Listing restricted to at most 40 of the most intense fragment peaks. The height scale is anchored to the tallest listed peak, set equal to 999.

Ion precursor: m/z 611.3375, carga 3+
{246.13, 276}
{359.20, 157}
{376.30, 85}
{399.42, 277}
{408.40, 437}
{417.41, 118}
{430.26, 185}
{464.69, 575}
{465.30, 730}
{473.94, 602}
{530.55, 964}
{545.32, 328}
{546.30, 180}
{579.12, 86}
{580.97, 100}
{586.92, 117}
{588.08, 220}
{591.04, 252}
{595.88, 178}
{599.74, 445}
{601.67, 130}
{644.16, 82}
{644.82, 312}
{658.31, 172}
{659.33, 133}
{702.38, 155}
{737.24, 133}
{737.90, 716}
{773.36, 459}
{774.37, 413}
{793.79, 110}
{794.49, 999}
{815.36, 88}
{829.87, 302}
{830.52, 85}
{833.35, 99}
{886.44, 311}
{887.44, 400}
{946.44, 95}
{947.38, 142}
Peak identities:
| m/z | ion |
|---|---|
| 246.13 | y2 |
| 359.20 | y3 |
| 430.26 | y4 |
| 464.69 | b7-H2O(2+) |
| 473.94 | b7(2+) |
| 530.55 | b8(2+) |
| 545.32 | y5 |
| 588.08 | b9(2+) |
| 601.67 | y11(2+) |
| 644.82 | b10(2+) |
| 658.31 | y6 |
| 737.24 | b12(2+) |
| 773.36 | y7 |
| 793.79 | b13(2+) |
| 815.36 | b6-H2O |
| 829.87 | b14(2+) |
| 833.35 | b6 |
| 886.44 | y8 |
| 946.44 | b7 |
Peptide call: [TMT6plex]-DASQTTLLDLDALAR [0.90]
Formula: C75[13C]4H135N20[15N]O28 | Monoisotopic mass: 1830.9890 Da | Error: +0.9 ppm | Intensity explained: 47% | Backbone bonds with an ion: 10 of 14 | Protein's organism: Homo sapiens | Order not shown by the fragments: D1-Q4

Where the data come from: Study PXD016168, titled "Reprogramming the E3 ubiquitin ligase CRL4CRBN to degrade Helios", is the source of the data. The material is from Homo sapiens. Recorded for this sample: run type: fraction series; strain: Jurkat; material: cells; health: T-cell acute lymphoblastic leukemia cell line; time: 4 hours; tmt channels: vehicle (DMSO) x3, ALV1 1 µM, ALV2 1 µM; fraction: 4. The proteins were cleaved with trypsin. Instrument = Orbitrap Fusion Lumos; fragmentation = CID. The fragment scans are low resolution (about ±0.5 m/z).